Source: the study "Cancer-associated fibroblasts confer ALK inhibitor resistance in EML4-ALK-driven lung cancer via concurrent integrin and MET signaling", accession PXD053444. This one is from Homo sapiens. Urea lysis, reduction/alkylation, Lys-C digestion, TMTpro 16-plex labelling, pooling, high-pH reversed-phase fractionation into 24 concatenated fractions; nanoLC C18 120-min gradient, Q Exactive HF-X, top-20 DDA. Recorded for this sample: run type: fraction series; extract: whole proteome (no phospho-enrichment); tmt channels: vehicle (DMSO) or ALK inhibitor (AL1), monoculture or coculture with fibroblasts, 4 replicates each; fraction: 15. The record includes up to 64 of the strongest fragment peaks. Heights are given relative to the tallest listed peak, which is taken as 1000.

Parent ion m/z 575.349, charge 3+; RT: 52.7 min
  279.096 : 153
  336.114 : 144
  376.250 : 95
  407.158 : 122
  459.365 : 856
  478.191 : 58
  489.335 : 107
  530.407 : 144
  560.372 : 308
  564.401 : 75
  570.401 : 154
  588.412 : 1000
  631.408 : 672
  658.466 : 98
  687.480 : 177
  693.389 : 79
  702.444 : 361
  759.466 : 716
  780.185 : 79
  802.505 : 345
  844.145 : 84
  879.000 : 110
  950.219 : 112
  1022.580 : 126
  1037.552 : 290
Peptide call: [TMTpro]-LAVVDEWRK[TMTpro]
ID confidence: 85%
Modified residues: a TMTpro tag on the N-terminus and a TMTpro tag on K9
Monoisotopic mass: 1723.0278 Da
Matched intensity: 32%
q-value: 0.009
Protein: N-acylneuraminate cytidylyltransferase (CMAS, Q8NFW8)
Species: Homo sapiens
Observed mass: 1723.025 Da
Order taken from the database: L1-A2, E6-K9
Peaks accounted for:
  1037.552 y5
  489.335 b2 +[TMTpro]-LA
  588.412 b3 +V
  687.480 b4 +V
  802.505 b5 +D
  570.401 b3-18